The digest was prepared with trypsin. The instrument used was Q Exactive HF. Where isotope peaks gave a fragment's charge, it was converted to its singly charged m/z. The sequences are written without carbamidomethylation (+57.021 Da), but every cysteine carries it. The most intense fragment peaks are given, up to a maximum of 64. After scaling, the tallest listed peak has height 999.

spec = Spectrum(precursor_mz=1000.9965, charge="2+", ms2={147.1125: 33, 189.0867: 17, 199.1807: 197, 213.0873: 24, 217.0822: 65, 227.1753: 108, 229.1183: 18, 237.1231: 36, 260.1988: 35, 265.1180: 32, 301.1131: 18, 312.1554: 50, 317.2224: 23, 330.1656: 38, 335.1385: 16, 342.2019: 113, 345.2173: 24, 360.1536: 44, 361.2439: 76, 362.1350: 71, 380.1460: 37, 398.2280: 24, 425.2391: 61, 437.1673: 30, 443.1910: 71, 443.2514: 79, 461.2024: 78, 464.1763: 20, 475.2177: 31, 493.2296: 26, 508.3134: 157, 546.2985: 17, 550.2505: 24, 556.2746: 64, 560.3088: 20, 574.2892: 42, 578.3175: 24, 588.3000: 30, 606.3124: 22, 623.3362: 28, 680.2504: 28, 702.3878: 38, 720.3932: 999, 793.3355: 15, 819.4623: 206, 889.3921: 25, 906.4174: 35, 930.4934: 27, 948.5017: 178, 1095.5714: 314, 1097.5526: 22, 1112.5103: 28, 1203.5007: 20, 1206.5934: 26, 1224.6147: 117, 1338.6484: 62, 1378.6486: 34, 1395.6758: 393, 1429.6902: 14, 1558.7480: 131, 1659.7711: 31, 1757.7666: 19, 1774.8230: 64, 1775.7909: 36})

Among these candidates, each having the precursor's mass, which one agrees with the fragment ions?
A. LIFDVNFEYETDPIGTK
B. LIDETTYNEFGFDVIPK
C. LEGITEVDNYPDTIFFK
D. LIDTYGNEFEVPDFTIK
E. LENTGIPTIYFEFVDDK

The peptide is LIDTYGNEFEVPDFTIK (D). Matched b and y ions by option: 4 for A, 6 for B, 1 for C, 21 for D and 1 for E.

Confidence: confident
Marked peaks: y1 at 147.1125, y2 at 260.1988, y3 at 361.2439, y4 at 508.3134, y5 at 623.3362, y6 at 720.3932, y7 at 819.4623, y8 at 948.5017, y9 at 1095.5714, y10 at 1224.6147, y11 at 1338.6484, y12 at 1395.6758, y13 at 1558.7480, y14 at 1659.7711, y15 at 1774.8230, b2 at 227.1753, b3 at 342.2019, b4 at 443.2514, b5 at 606.3124, b8 at 906.4174, b12 at 1378.6486, y6-18 at 702.3878, y8-18 at 930.4934, y10-18 at 1206.5934, y15-17 at 1757.7666, b4-18 at 425.2391, b5-18 at 588.3000, b8-17 at 889.3921, a2 at 199.1807, a5 at 578.3175, DT-28 internal at 189.0867, PD internal at 213.0873, DT internal at 217.0822, ID internal at 229.1183, TY-28 internal at 237.1231, TY internal at 265.1180, GNE internal at 301.1131, VPD internal at 312.1554, IDT internal at 330.1656, PDF internal at 360.1536, DTY-18 internal at 362.1350, DTY internal at 380.1460, DTYG internal at 437.1673, PDFT internal at 461.2024, YGNE internal at 464.1763, IDTY internal at 493.2296, PDFTI internal at 574.2892